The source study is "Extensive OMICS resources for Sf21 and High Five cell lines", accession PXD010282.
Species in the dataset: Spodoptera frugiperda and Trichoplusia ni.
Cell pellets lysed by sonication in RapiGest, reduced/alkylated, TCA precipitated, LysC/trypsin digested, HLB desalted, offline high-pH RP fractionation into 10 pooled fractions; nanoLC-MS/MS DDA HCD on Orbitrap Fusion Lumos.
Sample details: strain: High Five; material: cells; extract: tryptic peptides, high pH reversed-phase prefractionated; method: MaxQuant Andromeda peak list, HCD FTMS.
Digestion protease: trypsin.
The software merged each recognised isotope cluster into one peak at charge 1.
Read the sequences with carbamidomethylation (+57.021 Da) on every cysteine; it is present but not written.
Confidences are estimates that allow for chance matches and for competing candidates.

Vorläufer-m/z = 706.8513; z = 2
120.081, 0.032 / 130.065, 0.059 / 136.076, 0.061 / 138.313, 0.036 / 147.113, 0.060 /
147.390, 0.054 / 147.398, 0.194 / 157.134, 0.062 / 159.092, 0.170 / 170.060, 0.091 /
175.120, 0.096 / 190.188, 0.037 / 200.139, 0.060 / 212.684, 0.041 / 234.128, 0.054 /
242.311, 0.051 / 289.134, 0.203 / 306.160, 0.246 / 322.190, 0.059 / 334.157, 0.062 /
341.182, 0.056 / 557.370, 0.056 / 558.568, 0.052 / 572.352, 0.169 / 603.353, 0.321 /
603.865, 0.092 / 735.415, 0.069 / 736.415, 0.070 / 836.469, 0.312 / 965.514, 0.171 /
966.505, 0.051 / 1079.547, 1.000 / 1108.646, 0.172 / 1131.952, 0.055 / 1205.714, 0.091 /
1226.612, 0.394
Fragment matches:
m/z 175.120: y1+ +R
m/z 572.352: y5+
m/z 735.415: y6+ +Y
m/z 836.469: y7+ +T
m/z 965.514: y8+ +E
m/z 1079.547: y9+ +N
m/z 1226.612: y10+ +F
m/z 334.157: b2+ +WF
m/z 306.160: a2+
m/z 120.081: imm(F)
m/z 136.076: imm(Y)
m/z 159.092: imm(W)
Candidate peptides:
1) WFNETYGNLIR, probability 99%
PTMs: none; Elemental formula: C66H93N17O18; Calculated monoisotopic mass: 1411.6884 Da; Mass error: -0.3 ppm; Bond coverage: 7 of 10; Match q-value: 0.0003; Order not shown by the fragments: G7-I10